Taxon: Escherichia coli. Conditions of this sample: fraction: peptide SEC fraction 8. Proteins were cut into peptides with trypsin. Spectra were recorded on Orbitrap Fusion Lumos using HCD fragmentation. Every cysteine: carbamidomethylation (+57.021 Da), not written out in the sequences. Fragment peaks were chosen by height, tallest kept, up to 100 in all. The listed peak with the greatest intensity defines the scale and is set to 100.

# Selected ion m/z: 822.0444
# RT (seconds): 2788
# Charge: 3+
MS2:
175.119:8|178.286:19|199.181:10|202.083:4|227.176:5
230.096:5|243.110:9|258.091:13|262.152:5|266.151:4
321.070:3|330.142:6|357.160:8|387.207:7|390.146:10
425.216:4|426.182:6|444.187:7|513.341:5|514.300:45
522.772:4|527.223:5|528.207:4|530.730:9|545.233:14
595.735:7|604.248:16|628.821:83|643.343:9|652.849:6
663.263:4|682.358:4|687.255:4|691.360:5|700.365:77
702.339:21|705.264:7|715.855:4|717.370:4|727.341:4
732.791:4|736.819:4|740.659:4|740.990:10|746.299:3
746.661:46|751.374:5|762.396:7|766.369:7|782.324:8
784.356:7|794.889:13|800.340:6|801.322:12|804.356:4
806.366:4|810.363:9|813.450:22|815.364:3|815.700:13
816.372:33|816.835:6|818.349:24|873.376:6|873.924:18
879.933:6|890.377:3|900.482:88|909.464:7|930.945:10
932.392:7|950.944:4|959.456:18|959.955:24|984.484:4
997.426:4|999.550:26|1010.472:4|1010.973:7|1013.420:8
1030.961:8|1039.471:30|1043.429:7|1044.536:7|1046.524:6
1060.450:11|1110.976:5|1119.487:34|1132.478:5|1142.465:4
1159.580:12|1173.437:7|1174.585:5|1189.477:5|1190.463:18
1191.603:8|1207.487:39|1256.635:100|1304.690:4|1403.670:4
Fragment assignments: 746.661 = y21(3+), 1119.487 = y21(2+), 816.372 = precursor-NH3(3+), 1039.471 = y20(2+), 959.955 = y19(2+) M+1, 873.924 = y17(2+), 959.456 = y19(2+), 794.889 = y15(2+), 199.181 = a2, 930.945 = y18(2+), 1030.961 = y20-NH3(2+), 175.119 = y1, 909.464 = y8, 784.356 = y22(3+), 762.396 = y7, 387.207 = b3, 1046.524 = y9, 1110.976 = y21-NH3(2+), 751.374 = y14(2+), 227.176 = b2, 1174.585 = y10, 691.360 = y6, 950.944 = y19-NH3(2+), 715.855 = y13(2+)
Call: ILCCGNGTSAANAQHFAASMINR 90%
Molecular formula: C100H162N34O33S3 | Precursor mass error: -3.7 ppm | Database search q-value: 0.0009 | Measured neutral mass: 2463.111 Da | Residues the ladder does not order: G7-T8, A11-A13, A18-N22